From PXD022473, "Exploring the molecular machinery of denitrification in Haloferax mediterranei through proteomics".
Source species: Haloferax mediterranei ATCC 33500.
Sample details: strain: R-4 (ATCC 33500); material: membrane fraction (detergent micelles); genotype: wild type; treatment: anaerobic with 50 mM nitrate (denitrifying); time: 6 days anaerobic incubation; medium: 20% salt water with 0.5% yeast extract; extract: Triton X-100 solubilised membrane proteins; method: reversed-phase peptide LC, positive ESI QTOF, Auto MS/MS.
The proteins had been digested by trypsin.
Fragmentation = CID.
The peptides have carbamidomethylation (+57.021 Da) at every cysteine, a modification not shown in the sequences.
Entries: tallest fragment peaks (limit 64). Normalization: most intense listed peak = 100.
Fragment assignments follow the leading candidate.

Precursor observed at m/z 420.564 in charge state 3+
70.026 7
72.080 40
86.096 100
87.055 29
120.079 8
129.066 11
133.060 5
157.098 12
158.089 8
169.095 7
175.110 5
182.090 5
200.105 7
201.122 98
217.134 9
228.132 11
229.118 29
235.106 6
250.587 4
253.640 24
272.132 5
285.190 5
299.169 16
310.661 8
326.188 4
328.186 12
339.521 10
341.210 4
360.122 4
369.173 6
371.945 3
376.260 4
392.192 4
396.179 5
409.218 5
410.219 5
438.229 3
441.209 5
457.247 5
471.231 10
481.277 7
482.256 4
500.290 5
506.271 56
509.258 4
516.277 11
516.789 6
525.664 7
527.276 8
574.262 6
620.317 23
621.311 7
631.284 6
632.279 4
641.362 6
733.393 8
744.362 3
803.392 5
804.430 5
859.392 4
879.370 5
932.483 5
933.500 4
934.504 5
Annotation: y3 +FSR = 409.218, y4 +P = 506.271, y4++ = 253.640, y5 +N = 620.317, y5++ = 310.661, y6 +I = 733.393, y7 +A = 804.430, y9 +GA = 932.483, y10++ +V = 516.277, b2 +DI = 229.118, b3 +V = 328.186, b6 +GAA = 527.276, y3-NH3 = 392.192, b5-H2O = 438.229, a2 = 201.122, int GA = 129.066, int VG = 157.098, int IN = 228.132, int FS = 235.106, int AIN = 299.169, imm. V = 72.080, imm. L/I = 86.096, imm. N = 87.055, imm. F = 120.079
Candidates, best first:
1. DIVGAAINPFSR (99%)
Calculated monoisotopic mass: 1258.6670 Da | Matched intensity: 71% | Source protein: A-type ATP synthase subunit B (atpB, I3R1D2) | Residues: 108-119